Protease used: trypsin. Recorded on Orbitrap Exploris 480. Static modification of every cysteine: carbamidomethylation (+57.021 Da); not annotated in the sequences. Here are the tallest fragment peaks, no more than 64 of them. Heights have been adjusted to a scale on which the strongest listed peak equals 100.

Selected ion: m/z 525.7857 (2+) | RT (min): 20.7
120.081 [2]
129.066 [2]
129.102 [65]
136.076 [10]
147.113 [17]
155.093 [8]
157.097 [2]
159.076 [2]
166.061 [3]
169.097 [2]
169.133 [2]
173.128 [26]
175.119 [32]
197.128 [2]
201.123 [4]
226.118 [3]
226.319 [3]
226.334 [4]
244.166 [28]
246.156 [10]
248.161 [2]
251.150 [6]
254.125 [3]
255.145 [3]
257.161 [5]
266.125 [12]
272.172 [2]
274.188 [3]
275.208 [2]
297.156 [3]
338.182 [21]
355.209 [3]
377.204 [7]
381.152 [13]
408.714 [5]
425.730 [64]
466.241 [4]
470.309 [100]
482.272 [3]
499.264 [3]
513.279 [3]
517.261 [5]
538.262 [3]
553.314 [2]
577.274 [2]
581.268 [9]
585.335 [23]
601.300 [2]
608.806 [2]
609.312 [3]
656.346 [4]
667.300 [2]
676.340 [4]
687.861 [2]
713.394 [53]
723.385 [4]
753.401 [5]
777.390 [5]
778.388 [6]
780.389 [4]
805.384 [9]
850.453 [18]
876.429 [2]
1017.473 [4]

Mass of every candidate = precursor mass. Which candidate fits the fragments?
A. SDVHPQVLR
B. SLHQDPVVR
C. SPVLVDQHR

Selected: B, SLHQDPVVR. b and y ions matched in the spectrum: 2 for A, 13 for B and 2 for C.

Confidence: 99%
Assigned peaks:
470.31 → y4
425.73 → y7^2
713.39 → y6
175.12 → y1
173.13 → a2
585.34 → y5
338.18 → b3
850.45 → y7
381.15 → int(HQD)
266.13 → int(HQ)
581.27 → b5
251.15 → int(LH)
777.39 → b7
257.16 → y2-NH3
201.12 → b2
466.24 → b4
482.27 → y8^2
274.19 → y2
169.13 → int(PV-CO)
197.13 → int(PV)
Probable co-eluting peptide: NRLEYEAR/2 at m/z 525.77, with y2 246.16, b4 513.28, y4 538.26, y5 667.30, b5 676.34, y6 780.39, b6 805.38